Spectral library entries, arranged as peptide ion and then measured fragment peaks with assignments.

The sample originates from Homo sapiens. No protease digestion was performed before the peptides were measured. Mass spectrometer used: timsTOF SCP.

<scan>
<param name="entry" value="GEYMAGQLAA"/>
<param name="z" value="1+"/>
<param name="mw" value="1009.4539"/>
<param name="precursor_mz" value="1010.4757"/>
<Mz>257.125 267.114 277.134 295.122 299.172 325.188 326.178 350.136 353.178 366.151 370.210 371.151 376.153 384.225 388.169 389.150 396.227 405.183 418.196 423.227 424.213 440.209 441.247 443.194 446.166 453.181 459.235 465.242 476.216 478.206 480.243 481.181 484.230 496.236 501.239 507.200 516.228 523.230 524.217 529.228 531.296 533.233 534.206 541.242 551.233 552.217 556.258 564.220 574.246 589.249 591.231 594.276 606.251 608.240 609.234 610.245 620.277 622.360 623.246 626.261 636.326 643.317 644.288 647.293 661.316 664.321 665.306 666.251 674.317 676.318 680.270 692.292 694.322 702.306 708.352 709.299 719.315 720.265 737.295 739.324 745.357 750.380 777.354 779.341 790.379 793.361 805.355 808.331 810.391 815.345 822.385 824.400 828.436 832.372 833.364 850.383 903.412 921.424 992.469 994.458</Mz>
<abundance>9 8 8 9 12 12 7 59 12 7 43 8 16 11 21 10 11 16 19 7 18 9 30 8 7 8 14 10 16 12 9 37 16 14 12 26 9 12 19 7 15 11 19 7 8 81 15 10 18 15 8 10 18 7 45 12 36 11 12 45 13 10 16 7 50 26 7 7 16 12 13 17 15 16 7 17 37 47 95 30 8 9 6 8 13 7 21 15 22 10 38 14 7 32 13 100 11 26 9 18</abundance>
<assignment>"internal AGQ" "" "" "" "internal GQL" "" "" "b3" "" "internal YMA" "internal AGQL" "" "" "y4-18" "internal MAGQ" "" "" "" "" "" "" "" "" "" "" "a4" "" "" "" "" "" "b4" "" "" "" "" "" "" "a5" "" "" "" "b5-18" "" "" "b5" "" "" "" "" "b6-18" "" "" "" "b6" "b6+i" "" "" "" "" "" "" "" "" "" "" "" "" "" "" "" "" "" "" "" "a7" "" "b7-17" "b7" "" "" "" "" "" "" "" "" "" "" "" "a8" "y8" "" "b8-18" "b8-17" "b8" "b9-18" "b9" "parent-18" ""</assignment>
</scan>
Confidence: 0.99

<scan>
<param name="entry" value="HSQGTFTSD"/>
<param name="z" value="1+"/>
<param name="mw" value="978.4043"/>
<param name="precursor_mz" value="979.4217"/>
<Mz>221.078 260.116 288.109 300.112 305.141 307.158 322.120 324.149 326.147 332.171 335.147 352.090 353.160 370.146 374.169 386.228 388.200 411.181 446.165 451.197 459.182 469.204 470.263 485.229 493.222 500.220 503.228 511.230 518.222 521.239 535.247 536.159 546.237 552.233 571.287 580.275 581.082 588.252 596.189 598.260 604.263 610.255 612.292 614.274 622.288 627.261 636.332 637.264 640.288 645.990 652.232 655.295 658.294 660.122 664.290 673.299 680.189 691.309 694.288 701.293 713.243 720.305 737.303 741.339 746.275 755.322 759.339 760.358 765.365 776.277 789.310 798.002 802.356 807.302 810.353 818.939 822.197 824.347 828.364 835.204 841.336 842.357 848.377 848.476 864.392 865.419 881.340 918.437 920.376 932.390 934.415 937.434 943.404 960.348 961.412 964.136 965.823 982.046 983.826 985.141</Mz>
<abundance>5 5 5 6 10 5 14 7 7 6 8 7 23 5 6 4 5 5 4 5 8 8 7 6 14 11 5 34 6 8 6 4 8 7 4 5 7 4 4 8 7 5 8 17 10 10 6 3 7 8 4 9 77 5 5 4 4 13 6 6 4 4 11 20 4 63 36 5 5 4 4 7 13 5 15 7 3 8 13 5 3 47 3 6 6 12 6 7 4 7 7 3 10 3 100 3 3 4 4 4</abundance>
<assignment>"y2" "" "" "" "" "" "y3" "" "" "" "" "" "b3" "" "internal SQGT" "" "" "" "" "y4-18" "" "y4" "" "" "b5-18" "" "" "b5" "" "" "" "" "" "y5-18" "" "" "" "" "" "" "" "" "" "" "" "y6" "" "" "b6-18" "" "" "" "b6" "" "" "" "" "" "" "" "" "" "y7-18" "b7-18" "" "y7" "b7" "" "" "" "" "" "" "" "" "" "" "y8-18" "b8-18" "" "" "y8" "" "" "" "" "" "" "" "" "" "" "" "" "parent-18" "" "" "" "" ""</assignment>
</scan>
Confidence: 0.99

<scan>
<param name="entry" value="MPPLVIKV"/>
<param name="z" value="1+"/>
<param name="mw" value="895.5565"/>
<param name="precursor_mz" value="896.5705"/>
<Mz>202.107 229.100 242.192 246.182 278.156 280.202 282.221 284.198 308.144 308.198 310.143 310.216 325.162 326.156 343.234 352.265 359.267 379.273 384.220 395.304 407.267 411.245 413.243 423.295 439.237 457.322 458.332 459.328 462.308 469.252 482.301 492.352 494.363 505.354 507.298 510.313 520.351 521.275 526.309 538.306 551.402 552.326 554.341 565.376 569.401 571.418 575.397 581.397 606.366 623.397 633.383 640.409 648.442 651.389 655.287 663.215 666.415 668.471 670.481 729.500 765.523 779.484 797.500 799.491 850.557 878.550</Mz>
<abundance>1 1 1 2 1 3 2 1 5 12 1 12 2 27 2 1 6 13 2 2 37 13 3 8 41 1 5 1 2 3 1 5 3 1 1 30 29 2 3 100 2 2 4 1 1 4 10 2 2 21 2 4 24 61 2 1 1 16 1 1 50 12 3 2 1 9</abundance>
<assignment>"" "b2" "" "y2" "" "" "" "" "" "internal PPL" "" "internal PLV" "" "b3" "" "" "y3" "" "" "" "internal PPLV" "a4" "" "internal PLVI" "b4" "" "y4" "y4+i" "" "" "" "" "" "" "" "a5" "internal PPLVI" "" "" "b5" "" "" "" "" "" "y5" "" "" "" "a6" "b6-18" "" "internal PPLVIK" "b6" "" "" "" "y6" "" "" "y7" "b7" "" "" "" "parent-18"</assignment>
</scan>
Confidence: 0.99

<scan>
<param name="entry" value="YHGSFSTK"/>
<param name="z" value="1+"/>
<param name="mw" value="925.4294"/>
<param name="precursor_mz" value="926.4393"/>
<Mz>284.104 301.134 319.179 380.843 444.165 445.177 470.186 471.317 479.277 480.228 482.131 482.263 506.209 517.226 530.222 534.214 562.259 564.264 569.298 574.261 575.243 592.253 617.625 626.316 630.299 630.970 635.282 661.274 679.288 681.383 683.576 715.399 727.360 735.379 763.376 765.107 770.361 780.329 784.374 786.383 799.335 810.484 820.387 822.290 855.574 882.442 884.418 890.394 897.519 900.431 908.433 909.403 928.585 929.039 929.545 930.870 931.059 931.931</Mz>
<abundance>3 8 7 1 10 16 11 7 9 8 3 33 6 9 11 4 7 13 15 7 3 28 3 100 4 2 22 8 47 8 8 7 14 9 38 4 7 6 9 12 18 8 7 6 11 12 15 27 13 30 79 19 7 2 2 7 1 3</abundance>
<assignment>"" "b2" "" "" "" "b4" "" "" "" "" "" "y4" "" "" "" "" "" "a5" "y5" "" "" "b5" "" "y6" "" "" "" "b6-18" "b6" "" "" "" "" "" "y7" "" "" "b7" "" "" "" "" "" "" "" "" "" "" "" "" "parent-18" "parent-17" "" "" "" "" "" ""</assignment>
</scan>
Confidence: 0.99